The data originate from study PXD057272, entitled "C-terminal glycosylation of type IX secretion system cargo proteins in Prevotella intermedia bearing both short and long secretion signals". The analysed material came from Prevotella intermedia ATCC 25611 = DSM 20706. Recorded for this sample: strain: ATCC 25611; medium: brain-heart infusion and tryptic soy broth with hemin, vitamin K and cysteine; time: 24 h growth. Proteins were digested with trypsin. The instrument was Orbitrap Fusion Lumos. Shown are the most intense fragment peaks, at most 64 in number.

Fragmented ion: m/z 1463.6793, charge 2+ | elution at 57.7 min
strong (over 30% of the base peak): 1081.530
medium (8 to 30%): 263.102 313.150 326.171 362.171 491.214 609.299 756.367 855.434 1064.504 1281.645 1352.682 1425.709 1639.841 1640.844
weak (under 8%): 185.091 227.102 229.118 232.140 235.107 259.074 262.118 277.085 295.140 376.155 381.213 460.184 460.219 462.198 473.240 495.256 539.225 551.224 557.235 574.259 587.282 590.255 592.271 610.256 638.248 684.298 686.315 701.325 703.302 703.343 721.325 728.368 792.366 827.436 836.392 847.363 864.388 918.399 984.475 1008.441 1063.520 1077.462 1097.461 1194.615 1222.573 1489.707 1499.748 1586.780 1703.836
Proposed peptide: DFVEM(+15.99)PSQFNESFASIPEVFNNYAK (confidence 0.90)
PTMs: oxidation on M5
Theoretical neutral mass: 2925.3167 Da
Error: +9.3 ppm
Bonds covered: 17 of 24
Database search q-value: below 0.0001
Neutral mass: 2925.344 Da
Order not shown by the fragments: D1-F2, P6-F9, N10-E11, Y23-K25
Assignments: 185.091: int. PS; 227.102: int. PE; 229.118: int. VE; 235.107: a2; 259.074: int. EM(+15.99)-H2O; 262.118: int. FN; 263.102: b2; 277.085: int. EM(+15.99); 295.140: int. PSQ-H2O; 313.150: int. PSQ; 326.171: int. PEV; 362.171: b3; 376.155: int. VEM(+15.99); 381.213: y3; 460.184: int. M(+15.99)PSQ; 460.219: int. PSQF; 473.240: int. PEVF; 491.214: b4; 495.256: y4; 539.225: int. FNNY; 574.259: int. PSQFN; 587.282: int. PEVFN; 592.271: y5-NH3; 609.299: y5; 610.256: a5; 638.248: b5; 701.325: int. PEVFNN; 703.302: int. PSQFNE; 756.367: y6; 855.434: y7; 984.475: y8; 1063.520: y9-H2O; 1064.504: y9-NH3; 1081.530: y9; 1097.461: b9; 1194.615: y10; 1281.645: y11; 1352.682: y12; 1499.748: y13; 1586.780: y14